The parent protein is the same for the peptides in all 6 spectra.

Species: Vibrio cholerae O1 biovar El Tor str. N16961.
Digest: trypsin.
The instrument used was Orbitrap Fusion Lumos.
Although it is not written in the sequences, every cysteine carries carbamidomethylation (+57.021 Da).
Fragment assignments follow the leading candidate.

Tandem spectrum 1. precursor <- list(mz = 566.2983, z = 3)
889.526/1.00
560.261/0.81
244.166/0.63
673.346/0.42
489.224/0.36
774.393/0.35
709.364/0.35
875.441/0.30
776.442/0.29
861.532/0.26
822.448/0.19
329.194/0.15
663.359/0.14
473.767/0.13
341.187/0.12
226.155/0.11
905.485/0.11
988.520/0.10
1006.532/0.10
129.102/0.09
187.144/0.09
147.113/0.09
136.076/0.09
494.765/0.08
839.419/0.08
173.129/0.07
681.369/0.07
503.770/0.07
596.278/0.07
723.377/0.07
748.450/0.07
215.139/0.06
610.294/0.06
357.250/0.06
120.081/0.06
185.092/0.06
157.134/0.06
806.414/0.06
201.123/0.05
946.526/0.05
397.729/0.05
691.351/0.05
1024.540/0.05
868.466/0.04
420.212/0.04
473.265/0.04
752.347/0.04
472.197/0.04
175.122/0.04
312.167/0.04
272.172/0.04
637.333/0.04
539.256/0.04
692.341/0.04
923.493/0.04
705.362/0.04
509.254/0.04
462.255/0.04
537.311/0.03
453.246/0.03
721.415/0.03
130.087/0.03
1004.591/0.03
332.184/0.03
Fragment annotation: {"a2": 173.129, "y1": 175.122, "internal LT-CO": 187.144, "b2": 201.123, "internal LT": 215.139, "y2": 272.172, "y3-NH3": 312.167, "y3": 329.194, "b9-H2O²⁺": 453.246, "b9²⁺": 462.255, "y4-NH3": 472.197, "y4": 489.224, "y9²⁺": 494.765, "b10-H2O²⁺": 503.770, "b5": 539.256, "y5": 560.261, "b6": 596.278, "y6": 673.346, "a7": 681.369, "b7-H2O": 691.351, "b7-NH3": 692.341, "y13²⁺": 705.362, "b7": 709.364, "y7": 774.393, "b8": 822.448, "y8": 875.441, "b9-H2O": 905.485, "b9": 923.493, "y9": 988.520, "b10-H2O": 1006.532, "b10": 1024.540}
Suggested sequence: VTSHNGLLTTLACGPR (99%)

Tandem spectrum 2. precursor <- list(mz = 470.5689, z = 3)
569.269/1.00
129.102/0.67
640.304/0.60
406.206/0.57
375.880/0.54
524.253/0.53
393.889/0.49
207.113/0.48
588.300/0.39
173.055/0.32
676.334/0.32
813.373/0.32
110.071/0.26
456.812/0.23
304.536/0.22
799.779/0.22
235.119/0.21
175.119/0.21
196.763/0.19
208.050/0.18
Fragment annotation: {"imm H": 110.071, "y1": 175.119, "a2": 207.113, "y8²⁺": 524.253, "y9²⁺": 588.300}
Suggested sequence: SFKPHHDEEKR (99%)

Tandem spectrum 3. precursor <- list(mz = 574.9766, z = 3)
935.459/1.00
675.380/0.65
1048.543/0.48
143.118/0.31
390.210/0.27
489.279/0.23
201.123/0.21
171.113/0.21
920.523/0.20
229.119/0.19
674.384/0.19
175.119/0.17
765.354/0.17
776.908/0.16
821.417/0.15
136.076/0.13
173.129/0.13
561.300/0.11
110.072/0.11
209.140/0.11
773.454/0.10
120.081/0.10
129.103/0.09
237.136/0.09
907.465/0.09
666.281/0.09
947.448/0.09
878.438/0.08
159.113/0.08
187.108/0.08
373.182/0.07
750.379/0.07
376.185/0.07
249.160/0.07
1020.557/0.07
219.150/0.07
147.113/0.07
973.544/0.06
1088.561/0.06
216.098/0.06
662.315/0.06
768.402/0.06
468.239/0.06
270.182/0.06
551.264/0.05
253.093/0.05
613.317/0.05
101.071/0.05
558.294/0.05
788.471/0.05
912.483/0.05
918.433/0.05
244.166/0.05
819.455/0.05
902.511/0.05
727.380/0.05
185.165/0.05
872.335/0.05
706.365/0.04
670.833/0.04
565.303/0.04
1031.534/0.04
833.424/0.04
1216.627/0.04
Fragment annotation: {"imm Q": 101.071, "imm H": 110.072, "a2": 143.118, "internal VS-CO": 159.113, "b2": 171.113, "y1": 175.119, "internal VS": 187.108, "internal SQ": 216.098, "internal DH": 253.093, "b3": 270.182, "y3-NH3": 373.182, "y3": 390.210, "y4": 489.279, "b11-H2O²⁺": 565.303, "y11²⁺": 613.317, "y12-NH3²⁺": 662.315, "y12²⁺": 670.833, "y6": 675.380, "y13²⁺": 727.380, "b7": 750.379, "y14-NH3²⁺": 768.402, "y14²⁺": 776.908, "y7": 788.471, "b8": 821.417, "y8": 902.511, "a9": 907.465, "b9-NH3": 918.433, "b9": 935.459, "y9": 973.544, "b10": 1048.543, "b12-H2O": 1216.627}
Suggested sequence: AVVLDHDANIVSVSQR (99%)
Probable second peptide in the scan: VEFVITQGQK (2+), giving y1 147.113, b2 229.119, b3 376.185, y5 561.300, y6 674.384, y7 773.454, y8 920.523

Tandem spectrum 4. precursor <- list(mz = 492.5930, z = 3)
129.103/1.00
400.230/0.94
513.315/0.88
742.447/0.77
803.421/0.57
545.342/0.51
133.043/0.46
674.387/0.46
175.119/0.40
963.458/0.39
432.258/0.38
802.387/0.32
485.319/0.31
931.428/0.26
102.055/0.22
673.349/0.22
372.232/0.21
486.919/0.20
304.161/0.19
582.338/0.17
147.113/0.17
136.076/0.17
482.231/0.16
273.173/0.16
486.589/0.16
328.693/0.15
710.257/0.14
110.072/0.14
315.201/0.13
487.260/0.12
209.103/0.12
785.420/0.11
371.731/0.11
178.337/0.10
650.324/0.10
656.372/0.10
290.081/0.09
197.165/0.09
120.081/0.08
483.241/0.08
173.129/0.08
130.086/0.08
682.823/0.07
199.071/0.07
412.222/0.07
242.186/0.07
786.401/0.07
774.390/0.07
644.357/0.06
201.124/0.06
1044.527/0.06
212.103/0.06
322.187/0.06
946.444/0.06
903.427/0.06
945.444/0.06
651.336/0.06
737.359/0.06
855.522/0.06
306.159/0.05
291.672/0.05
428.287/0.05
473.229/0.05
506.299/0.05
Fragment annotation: {"imm E": 102.055, "imm C(cam)": 133.043, "y1": 175.119, "internal LK": 242.186, "y4²⁺": 273.173, "internal CE": 290.081, "y2": 304.161, "y5-H2O²⁺": 328.693, "b4": 400.230, "y3": 432.258, "y7-H2O²⁺": 473.229, "y7²⁺": 482.231, "a5": 485.319, "p-H2O³⁺": 486.589, "p-NH3³⁺": 486.919, "b5": 513.315, "y4": 545.342, "b11²⁺": 651.336, "y5-H2O": 656.372, "b6": 673.349, "y5": 674.387, "a7": 774.390, "y6-H2O": 785.420, "y6-NH3": 786.401, "b7": 802.387, "y6": 803.421, "b8": 931.428, "y7-H2O": 945.444, "y7-NH3": 946.444, "y7": 963.458, "b9": 1044.527}
Suggested sequence: RTAAICEELKER (99%)

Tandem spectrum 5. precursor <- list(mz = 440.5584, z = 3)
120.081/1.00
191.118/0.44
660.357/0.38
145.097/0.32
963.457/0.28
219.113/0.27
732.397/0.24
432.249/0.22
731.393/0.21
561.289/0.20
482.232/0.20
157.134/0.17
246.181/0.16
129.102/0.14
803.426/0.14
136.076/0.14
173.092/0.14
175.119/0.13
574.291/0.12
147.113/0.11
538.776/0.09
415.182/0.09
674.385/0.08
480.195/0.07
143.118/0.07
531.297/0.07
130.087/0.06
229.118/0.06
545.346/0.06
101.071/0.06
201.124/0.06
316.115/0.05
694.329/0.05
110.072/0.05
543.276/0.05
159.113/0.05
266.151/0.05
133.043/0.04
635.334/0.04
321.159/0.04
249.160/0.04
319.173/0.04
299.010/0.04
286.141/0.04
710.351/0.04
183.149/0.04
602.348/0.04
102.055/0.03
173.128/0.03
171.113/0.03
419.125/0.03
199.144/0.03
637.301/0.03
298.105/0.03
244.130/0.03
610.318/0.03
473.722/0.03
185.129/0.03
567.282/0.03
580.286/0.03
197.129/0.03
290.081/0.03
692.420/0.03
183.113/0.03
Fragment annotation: {"imm E": 102.055, "imm C(cam)": 133.043, "a2": 145.097, "b2": 173.092, "y1": 175.119, "b3": 244.130, "internal CEE": 419.125, "y7-NH3²⁺": 473.722, "y7²⁺": 482.232, "y8²⁺": 538.776, "y4": 545.346, "y9²⁺": 574.291, "y5": 674.385, "y6": 803.426, "y7": 963.457}
Suggested sequence: TAAICEELKER (99%)
Probable second peptide in the scan: HGGGGGGFGGGGFGSR (3+), giving y3 319.173, b7 480.195, y6 580.286, y8 694.329

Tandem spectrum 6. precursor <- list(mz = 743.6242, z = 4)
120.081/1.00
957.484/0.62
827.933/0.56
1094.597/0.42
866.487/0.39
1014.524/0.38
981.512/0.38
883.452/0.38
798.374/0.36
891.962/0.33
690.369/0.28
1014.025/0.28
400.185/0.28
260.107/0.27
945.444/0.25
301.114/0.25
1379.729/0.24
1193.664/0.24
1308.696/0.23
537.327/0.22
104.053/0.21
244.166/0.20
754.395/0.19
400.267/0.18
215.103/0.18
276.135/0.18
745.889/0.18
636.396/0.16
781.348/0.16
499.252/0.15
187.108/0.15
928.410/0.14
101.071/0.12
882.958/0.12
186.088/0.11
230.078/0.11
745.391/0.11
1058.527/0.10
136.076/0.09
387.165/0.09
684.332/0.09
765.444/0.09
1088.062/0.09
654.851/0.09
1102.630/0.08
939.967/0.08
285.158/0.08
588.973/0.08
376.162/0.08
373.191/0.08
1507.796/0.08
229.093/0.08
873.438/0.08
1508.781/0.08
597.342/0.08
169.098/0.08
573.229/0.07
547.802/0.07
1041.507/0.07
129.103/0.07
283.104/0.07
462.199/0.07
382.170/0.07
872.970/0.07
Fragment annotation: {"imm Q": 101.071, "imm M": 104.053, "imm F": 120.081, "y1-H2O": 129.103, "internal AN": 186.088, "a2": 187.108, "b2": 215.103, "internal NN": 229.093, "internal DGG": 230.078, "y2": 244.166, "internal MQ": 260.107, "internal QF": 276.135, "internal VAN": 285.158, "internal DGGA": 301.114, "internal LMQ": 373.191, "internal NNF": 376.162, "b5-H2O": 382.170, "b5": 400.185, "y3": 400.267, "internal FQAD": 462.199, "b6": 499.252, "y4": 537.327, "y9²⁺": 547.802, "y10²⁺": 597.342, "y5": 636.396, "y11²⁺": 654.851, "b8": 684.332, "y12²⁺": 690.369, "y13-H2O²⁺": 745.391, "y13-NH3²⁺": 745.889, "y13²⁺": 754.395, "y6": 765.444, "b9-NH3": 781.348, "b9": 798.374, "y14²⁺": 827.933, "y7": 866.487, "y15-H2O²⁺": 882.958, "y15-NH3²⁺": 883.452, "y15²⁺": 891.962, "b10-NH3": 928.410, "b10": 945.444, "y16²⁺": 957.484, "y8": 981.512, "y17²⁺": 1014.025, "y17²⁺ isotope": 1014.524, "b11-NH3": 1041.507, "b11": 1058.527, "y9": 1094.597, "y10": 1193.664, "y11": 1308.696, "y12": 1379.729, "y13": 1507.796}
Suggested sequence: VDGGAVANNFLMQFQADVLDTEVHRPK (99%)

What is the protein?
Glycerol kinase (glpK, Q9KLJ9).

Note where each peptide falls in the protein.
AVVLDHDANIVSVSQR (19-34), RTAAICEELKER (108-119), TAAICEELKER (109-119), VTSHNGLLTTLACGPR (281-296), VDGGAVANNFLMQFQADVLDTEVHRPK (409-435), SFKPHHDEEKR (470-480).

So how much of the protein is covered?
82 of 505 amino acid residues (16%).